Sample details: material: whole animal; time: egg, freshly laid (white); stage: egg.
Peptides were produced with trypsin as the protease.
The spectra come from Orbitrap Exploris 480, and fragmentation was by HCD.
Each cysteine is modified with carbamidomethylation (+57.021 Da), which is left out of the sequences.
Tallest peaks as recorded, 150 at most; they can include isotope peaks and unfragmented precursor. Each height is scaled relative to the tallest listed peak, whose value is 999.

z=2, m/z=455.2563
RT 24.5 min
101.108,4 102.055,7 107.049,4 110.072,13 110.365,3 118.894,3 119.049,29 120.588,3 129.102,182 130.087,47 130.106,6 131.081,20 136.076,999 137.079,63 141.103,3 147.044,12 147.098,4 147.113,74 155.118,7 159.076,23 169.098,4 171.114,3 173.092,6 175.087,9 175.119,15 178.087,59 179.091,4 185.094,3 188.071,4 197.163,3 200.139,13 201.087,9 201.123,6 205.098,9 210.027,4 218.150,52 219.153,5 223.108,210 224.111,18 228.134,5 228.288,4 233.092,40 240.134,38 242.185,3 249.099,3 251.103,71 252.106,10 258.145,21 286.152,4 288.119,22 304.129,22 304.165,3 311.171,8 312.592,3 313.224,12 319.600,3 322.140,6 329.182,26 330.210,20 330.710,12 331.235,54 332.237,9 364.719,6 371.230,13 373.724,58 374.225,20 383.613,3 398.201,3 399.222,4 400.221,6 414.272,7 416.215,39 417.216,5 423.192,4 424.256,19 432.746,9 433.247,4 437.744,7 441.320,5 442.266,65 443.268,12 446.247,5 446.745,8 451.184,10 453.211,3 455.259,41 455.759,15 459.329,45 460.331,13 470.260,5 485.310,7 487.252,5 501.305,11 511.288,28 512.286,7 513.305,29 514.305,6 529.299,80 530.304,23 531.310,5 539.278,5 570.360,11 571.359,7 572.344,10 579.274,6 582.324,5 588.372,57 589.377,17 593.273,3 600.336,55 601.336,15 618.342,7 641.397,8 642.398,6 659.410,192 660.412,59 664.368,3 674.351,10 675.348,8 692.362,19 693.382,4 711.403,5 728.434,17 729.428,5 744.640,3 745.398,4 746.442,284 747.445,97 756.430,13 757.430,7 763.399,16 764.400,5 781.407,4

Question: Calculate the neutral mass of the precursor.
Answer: 908.498 Da, from (m/z − 1.00728) × 2.

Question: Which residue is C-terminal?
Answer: Lysine, written K.

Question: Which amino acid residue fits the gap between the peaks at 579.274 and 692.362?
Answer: The observed gap, 113.088, agrees with the residue mass of leucine or isoleucine (L/I), 113.084.

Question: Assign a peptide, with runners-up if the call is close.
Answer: YSAEKIAK (0.99)

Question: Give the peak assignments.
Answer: 101.108: imm K, 102.055: imm E, 129.102: y1-H2O, 130.087: y1-NH3, 130.106: y1-H2O iso1, 131.081: int SA-CO, 136.076: imm Y, 137.079: imm Y iso1, 147.113: y1, 159.076: int SA, 173.092: int AE-CO, 200.139: y2-H2O, 201.087: int AE, 201.123: y2-NH3, 218.150: y2, 219.153: y2 iso1, 223.108: a2, 224.111: a2 iso1, 233.092: b2-H2O, 240.134: int EK-H2O, 242.185: int KI, 251.103: b2, 252.106: b2 iso1, 258.145: int EK, 288.119: int SAE, 304.129: b3-H2O, 311.171: int AEK-H2O, 313.224: y3-H2O, 322.140: b3, 329.182: int AEK, 330.210: y6++, 330.710: y6++ iso1, 331.235: y3, 332.237: y3 iso1, 364.719: y7-H2O++, 371.230: int EKI, 373.724: y7++, 374.225: y7++ iso1, 416.215: int SAEK, 417.216: int SAEK iso1, 441.320: y4-H2O, 442.266: int AEKI, 443.268: int AEKI iso1, 446.247: precursor-H2O++, 446.745: precursor-NH3++, 451.184: b4, 455.259: precursor++, 455.759: precursor++ iso1, 459.329: y4, 460.331: y4 iso1, 570.360: y5-H2O, 571.359: y5-H2O iso1, 579.274: b5, 588.372: y5, 589.377: y5 iso1, 641.397: y6-H2O, 642.398: y6-H2O iso1, 659.410: y6, 660.412: y6 iso1, 664.368: a6, 674.351: b6-H2O, 675.348: b6-H2O iso1, 692.362: b6, 728.434: y7-H2O, 746.442: y7, 747.445: y7 iso1, 763.399: b7, 764.400: b7 iso1

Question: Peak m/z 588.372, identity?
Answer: The peak at m/z 588.372 is the ion y5, which here means the last 5 residues (EKIAK), charge 1+.

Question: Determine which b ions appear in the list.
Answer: b2, b3, b4, b5, b6 and b7.